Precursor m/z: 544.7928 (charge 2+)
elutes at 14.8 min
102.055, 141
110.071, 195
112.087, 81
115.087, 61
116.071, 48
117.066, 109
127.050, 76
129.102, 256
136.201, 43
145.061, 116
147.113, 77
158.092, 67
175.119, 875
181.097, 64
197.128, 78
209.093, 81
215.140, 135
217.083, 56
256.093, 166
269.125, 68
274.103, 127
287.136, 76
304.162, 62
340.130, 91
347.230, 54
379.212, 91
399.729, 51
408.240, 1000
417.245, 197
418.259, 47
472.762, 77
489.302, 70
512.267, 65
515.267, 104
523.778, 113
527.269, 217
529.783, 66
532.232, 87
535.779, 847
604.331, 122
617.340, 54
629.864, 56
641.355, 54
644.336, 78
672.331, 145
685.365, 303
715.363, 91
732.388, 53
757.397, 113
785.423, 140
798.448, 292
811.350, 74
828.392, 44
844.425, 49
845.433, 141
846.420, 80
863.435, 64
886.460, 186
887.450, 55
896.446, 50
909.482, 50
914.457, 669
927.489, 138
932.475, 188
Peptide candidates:
- GSELRELER (prob. 90%)
Modified residues: none
Theoretical neutral mass: 1087.5622 Da
Error: +8.1 ppm
Explained intensity: 63%
Stretches of unproven order: G1-S2, L4-E6
Interpreted peaks:
ion	m/z
y6^2+	408.24
y1	175.12
prec-18^2+	535.78
b8	914.46
y5-17	685.37
y6-17	798.45
y3	417.25
a8	886.46
b3-18	256.09
b6	672.33
E immonium	102.06
y7-17	927.49
b3	274.10
b2	145.06
a2	117.07
R-17 immonium	112.09
a6	644.34
y7^2+	472.76
b2-18	127.05
y2-17	287.14
y1-17	158.09
y2	304.16
int. SE	217.08
y6-17^2+	399.73
b8-18	896.45
Apparently also in the isolation window: QPMQDAASLK, 2+, precursor 544.77. Ions: y1 147.11, y3 347.23, y5 489.30, y6 604.33, y7 732.39

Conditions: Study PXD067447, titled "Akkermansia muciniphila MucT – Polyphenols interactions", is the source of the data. The sample originates from Akkermansia muciniphila ATCC BAA-835. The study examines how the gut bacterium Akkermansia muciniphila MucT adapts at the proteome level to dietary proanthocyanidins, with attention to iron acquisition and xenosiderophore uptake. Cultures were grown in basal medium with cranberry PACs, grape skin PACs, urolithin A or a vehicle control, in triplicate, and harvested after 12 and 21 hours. Sample details: strain: MucT (ATCC BAA-835); material: cells; medium: basal medium; treatment: vehicle control; time: 12 h. Protease for the digest: trypsin. The mass spectrometer used was Orbitrap Exploris 480, with HCD as the fragmentation method.